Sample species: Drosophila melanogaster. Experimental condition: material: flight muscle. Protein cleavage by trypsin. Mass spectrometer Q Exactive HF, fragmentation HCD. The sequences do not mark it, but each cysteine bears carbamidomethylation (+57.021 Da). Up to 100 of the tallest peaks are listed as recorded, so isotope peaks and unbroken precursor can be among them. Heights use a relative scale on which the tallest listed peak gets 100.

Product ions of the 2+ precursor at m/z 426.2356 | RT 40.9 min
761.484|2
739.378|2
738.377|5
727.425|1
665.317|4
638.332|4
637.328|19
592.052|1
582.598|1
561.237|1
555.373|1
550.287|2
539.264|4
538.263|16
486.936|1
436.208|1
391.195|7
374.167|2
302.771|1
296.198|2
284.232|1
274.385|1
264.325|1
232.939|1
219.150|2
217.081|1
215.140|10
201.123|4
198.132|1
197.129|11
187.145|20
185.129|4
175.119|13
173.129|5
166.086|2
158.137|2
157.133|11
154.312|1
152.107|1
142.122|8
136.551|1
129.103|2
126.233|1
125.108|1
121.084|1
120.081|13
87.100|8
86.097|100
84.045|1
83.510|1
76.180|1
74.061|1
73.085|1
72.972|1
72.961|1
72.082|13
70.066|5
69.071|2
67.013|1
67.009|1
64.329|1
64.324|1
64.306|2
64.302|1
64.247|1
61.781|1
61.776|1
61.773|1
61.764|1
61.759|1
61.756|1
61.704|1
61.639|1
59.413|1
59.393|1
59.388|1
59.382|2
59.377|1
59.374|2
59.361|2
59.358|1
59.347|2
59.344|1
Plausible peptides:
1. ITVFSER, 99%
Modified residues: none
Error: +2.1 ppm
Intensity explained: 72%
Backbone bonds with an ion: 5 of 6
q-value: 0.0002
Neutral mass: 850.457 Da
Order not fixed by the main ion series: S5-E6
Fragment assignments: y1 175.12, y3 391.20, y4 538.26, y5 637.33, y6 738.38, b2 215.14, y3-NH3 374.17, b2-H2O 197.13, b3-H2O 296.20, a2 187.15, int. TV-CO 173.13, int. TV 201.12, int. SE 217.08, immonium V 72.08, immonium T 74.06, immonium E-H2O 84.05, immonium L/I 86.10, immonium F 120.08, immonium V 13C 73.09, immonium L/I 13C 87.10, immonium F 13C 121.08, b2-H2O 13C 198.13, y4 13C 539.26, y5 13C 638.33, y6 13C 739.38